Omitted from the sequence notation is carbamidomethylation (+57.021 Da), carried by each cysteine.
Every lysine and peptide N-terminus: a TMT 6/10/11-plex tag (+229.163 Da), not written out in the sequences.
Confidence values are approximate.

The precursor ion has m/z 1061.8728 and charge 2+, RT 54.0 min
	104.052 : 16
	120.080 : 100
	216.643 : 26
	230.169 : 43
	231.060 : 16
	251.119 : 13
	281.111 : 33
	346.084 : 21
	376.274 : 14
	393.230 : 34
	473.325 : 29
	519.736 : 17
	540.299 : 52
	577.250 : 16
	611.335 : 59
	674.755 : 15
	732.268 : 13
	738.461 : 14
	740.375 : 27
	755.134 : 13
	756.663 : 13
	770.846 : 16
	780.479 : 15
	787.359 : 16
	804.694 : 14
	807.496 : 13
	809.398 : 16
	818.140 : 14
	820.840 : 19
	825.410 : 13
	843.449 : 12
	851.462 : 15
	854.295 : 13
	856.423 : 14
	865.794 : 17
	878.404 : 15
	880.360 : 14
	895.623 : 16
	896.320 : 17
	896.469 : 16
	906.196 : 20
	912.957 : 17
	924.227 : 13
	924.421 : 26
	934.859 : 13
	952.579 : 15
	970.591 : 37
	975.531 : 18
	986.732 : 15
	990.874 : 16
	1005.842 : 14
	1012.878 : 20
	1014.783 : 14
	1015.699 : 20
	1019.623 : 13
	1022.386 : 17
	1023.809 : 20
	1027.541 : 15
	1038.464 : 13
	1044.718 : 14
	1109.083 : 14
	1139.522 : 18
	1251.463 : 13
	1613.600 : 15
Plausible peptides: {"YFAES[Phospho]DNDDDDDMFD": "99%"}
Modifications: phosphorylation on S5
Explained intensity: 38%
Precursor neutral mass: 2121.731 Da
Assigned peaks: 281.11 = y2; 393.23 = b1; 540.30 = b2; 611.34 = b3; 740.38 = b4; 1251.46 = b8; 809.40 = b5-H3PO4; 924.42 = b6-H3PO4; 1038.46 = b7-H3PO4; 1613.60 = b12-H3PO4; 1012.88 = precursor-H3PO4++; 346.08 = int DDD; 104.05 = M immonium; 120.08 = F immonium; 230.17 = cleaved tag

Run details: The biological source of the sample is Danio rerio. Sample conditions: material: liver; extract: IMAC phosphopeptide enrichment; tmt mix: wild type and elovl6 knockout livers. Proteins were digested with trypsin. Tandem mass spectra were obtained on Q Exactive Plus by means of HCD fragmentation.